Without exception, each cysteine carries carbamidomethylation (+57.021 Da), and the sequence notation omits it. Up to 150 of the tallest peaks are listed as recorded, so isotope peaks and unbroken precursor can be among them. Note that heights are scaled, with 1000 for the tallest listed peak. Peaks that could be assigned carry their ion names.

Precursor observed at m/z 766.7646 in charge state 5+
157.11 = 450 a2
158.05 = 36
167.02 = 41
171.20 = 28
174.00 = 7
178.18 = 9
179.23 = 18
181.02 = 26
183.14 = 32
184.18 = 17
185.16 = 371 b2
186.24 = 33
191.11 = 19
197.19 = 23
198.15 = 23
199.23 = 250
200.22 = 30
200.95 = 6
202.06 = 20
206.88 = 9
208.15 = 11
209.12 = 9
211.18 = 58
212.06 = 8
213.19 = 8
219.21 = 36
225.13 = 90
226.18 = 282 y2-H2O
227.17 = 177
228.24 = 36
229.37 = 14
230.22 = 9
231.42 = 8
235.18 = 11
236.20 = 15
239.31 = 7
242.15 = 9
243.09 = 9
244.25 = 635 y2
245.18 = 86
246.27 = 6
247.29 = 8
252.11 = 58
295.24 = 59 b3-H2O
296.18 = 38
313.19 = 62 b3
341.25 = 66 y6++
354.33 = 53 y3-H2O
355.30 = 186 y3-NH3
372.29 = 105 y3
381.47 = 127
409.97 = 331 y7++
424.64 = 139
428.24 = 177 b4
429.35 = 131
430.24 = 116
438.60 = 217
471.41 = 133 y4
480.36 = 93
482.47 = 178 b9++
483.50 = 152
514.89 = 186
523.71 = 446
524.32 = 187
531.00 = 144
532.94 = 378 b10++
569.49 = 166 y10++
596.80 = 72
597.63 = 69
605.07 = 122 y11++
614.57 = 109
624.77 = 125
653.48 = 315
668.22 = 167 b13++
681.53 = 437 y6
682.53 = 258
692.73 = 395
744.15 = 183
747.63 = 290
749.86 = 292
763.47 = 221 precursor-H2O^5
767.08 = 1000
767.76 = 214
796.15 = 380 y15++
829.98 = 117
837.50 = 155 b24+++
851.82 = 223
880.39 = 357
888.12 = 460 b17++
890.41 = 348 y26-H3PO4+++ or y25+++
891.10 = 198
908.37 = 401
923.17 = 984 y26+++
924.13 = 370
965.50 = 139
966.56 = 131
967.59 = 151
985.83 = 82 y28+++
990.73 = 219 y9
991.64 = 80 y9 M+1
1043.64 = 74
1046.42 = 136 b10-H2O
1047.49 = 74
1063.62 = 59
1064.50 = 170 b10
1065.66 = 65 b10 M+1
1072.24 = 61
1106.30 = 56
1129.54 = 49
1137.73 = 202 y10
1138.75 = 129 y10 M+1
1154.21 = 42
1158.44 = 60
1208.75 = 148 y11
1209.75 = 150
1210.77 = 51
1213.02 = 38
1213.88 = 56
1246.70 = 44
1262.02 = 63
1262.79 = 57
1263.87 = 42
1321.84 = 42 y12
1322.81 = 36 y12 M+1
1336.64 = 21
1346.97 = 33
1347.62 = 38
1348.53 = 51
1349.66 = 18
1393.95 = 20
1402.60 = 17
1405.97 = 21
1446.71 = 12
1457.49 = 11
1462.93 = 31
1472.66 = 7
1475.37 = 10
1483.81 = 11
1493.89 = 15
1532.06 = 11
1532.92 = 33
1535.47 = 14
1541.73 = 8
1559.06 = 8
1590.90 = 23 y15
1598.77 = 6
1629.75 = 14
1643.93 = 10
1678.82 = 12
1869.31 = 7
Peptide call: SPQN(deam)SHSHSTPSSSVRPNSPS(ph)PTALAFGDHPIVQPK (confidence 0.80); alternatively something unlisted (confidence 0.20)
Neutral mass: 3828.787 Da

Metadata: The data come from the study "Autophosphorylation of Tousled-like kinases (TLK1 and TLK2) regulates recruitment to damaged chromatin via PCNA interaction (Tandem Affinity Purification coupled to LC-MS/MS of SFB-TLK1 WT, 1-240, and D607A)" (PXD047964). Organism(s): Homo sapiens. Conditions of this sample: strain: HEK293T; material: cells; treatment: tandem affinity purification with SFB-TLK1 bait; extract: streptavidin and S-protein affinity purified complexes. Protein cleavage by trypsin. Instrument: Orbitrap Fusion Lumos. Expect fragment mass errors of up to 0.5 m/z.